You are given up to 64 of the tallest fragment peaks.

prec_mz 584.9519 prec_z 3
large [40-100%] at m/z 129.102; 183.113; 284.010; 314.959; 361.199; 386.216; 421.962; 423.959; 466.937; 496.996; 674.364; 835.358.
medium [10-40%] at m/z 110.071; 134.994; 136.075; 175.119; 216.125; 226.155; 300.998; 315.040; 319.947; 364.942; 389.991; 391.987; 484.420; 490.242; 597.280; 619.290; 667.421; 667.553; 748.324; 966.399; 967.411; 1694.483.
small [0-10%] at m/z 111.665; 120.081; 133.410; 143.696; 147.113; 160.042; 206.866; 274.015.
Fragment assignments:
175.12 → y_1 +R
361.20 → y_2 +W
490.24 → y_3 +E
619.29 → y_4 +E
748.32 → y_5 +E
835.36 → y_6 +S
966.40 → y_7 +M
674.36 → b_6
183.11 → a_2
110.07 → Imm-H
967.41 → y_7+i
Likeliest peptide: [-17.0265]-QVPKTHLMSEEEWR [secure]
Calculated monoisotopic mass: 1751.8301 Da
Cleavages seen: 8 of 13
Protein: Cyclin-dependent kinases regulatory subunit 2 (CKS2, P33552)
Position in protein: 31-44
Organism: Homo sapiens

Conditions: Biological source: Homo sapiens. Enzyme used for proteolysis: trypsin. Spectra were acquired by HCD fragmentation.